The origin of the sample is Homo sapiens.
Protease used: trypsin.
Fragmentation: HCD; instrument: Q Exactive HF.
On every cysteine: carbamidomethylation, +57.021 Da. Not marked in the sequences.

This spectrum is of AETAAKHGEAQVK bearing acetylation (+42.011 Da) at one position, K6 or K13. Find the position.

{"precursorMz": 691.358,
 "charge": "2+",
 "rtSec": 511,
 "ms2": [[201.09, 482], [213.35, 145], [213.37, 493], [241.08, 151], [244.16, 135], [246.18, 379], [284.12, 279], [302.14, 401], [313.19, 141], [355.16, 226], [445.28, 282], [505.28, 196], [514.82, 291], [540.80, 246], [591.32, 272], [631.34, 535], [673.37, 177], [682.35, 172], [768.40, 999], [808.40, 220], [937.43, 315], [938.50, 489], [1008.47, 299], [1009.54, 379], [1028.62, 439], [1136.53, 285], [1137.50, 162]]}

y2 at 246.18, y6 at 631.34 and y7 at 768.40 will fit K6 but will not fit K13. AETAAK(ac)HGEAQVK, modified at K6.

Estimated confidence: near certain, 99%
Peak annotations:
mz,ion
201.09,b2
246.18,y2
284.12,b3-H2O
302.14,b3
355.16,b4-H2O
445.28,y4
505.28,y9 2+
540.80,y10 2+
591.32,y11 2+
631.34,y6
682.35,precursor-H2O 2+
768.40,y7
938.50,y8
1008.47,b10
1009.54,y9
1136.53,b11